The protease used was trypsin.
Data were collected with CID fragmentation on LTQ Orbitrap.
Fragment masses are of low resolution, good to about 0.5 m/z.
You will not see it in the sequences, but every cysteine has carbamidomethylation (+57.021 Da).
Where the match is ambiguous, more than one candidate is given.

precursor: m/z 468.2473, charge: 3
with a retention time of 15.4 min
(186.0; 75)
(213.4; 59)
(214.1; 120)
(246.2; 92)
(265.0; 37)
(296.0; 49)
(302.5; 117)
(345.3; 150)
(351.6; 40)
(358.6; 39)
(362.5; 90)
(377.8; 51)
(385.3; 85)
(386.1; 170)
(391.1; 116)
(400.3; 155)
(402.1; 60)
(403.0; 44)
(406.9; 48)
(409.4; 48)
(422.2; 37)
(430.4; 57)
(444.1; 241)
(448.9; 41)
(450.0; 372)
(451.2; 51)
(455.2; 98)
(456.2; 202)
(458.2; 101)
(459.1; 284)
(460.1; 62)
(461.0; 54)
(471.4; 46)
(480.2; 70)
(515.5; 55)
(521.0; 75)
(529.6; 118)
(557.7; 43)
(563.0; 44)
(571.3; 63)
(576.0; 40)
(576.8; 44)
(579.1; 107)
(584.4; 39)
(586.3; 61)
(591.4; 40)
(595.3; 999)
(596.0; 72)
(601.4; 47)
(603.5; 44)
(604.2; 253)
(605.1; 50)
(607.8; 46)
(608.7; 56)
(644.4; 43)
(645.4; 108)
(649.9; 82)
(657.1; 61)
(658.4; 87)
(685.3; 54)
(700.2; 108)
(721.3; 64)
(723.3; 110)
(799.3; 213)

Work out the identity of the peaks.
y2 +AR 246.2; y3 +V 345.3; y4 +V 444.1; y5 +C 604.2; y5(2+) 302.5; y11(2+) 595.3; b2 +NV 214.1; b7 700.2; b8 +V 799.3; b8(2+) 400.3; b9(2+) +C 480.2; b10(2+) +V 529.6; b11(2+) +V 579.1; a2 186.0; b8-18(2+) or y11-18(3+) 391.1; y5 13C 605.1

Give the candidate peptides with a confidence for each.
NVARDSGVCVVAR
Certainty: 0.99

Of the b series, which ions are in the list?
b2, b7, b8, b9, b10 and b11.

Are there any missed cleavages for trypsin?
1, namely after R4.

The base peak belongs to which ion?
m/z 595.3 is labelled y11(2+), which refers to the last 11 residues (ARDSGVCVVAR), charge 2+.

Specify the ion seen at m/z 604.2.
m/z 604.2: y5, the last 5 residues (CVVAR), charge 1+.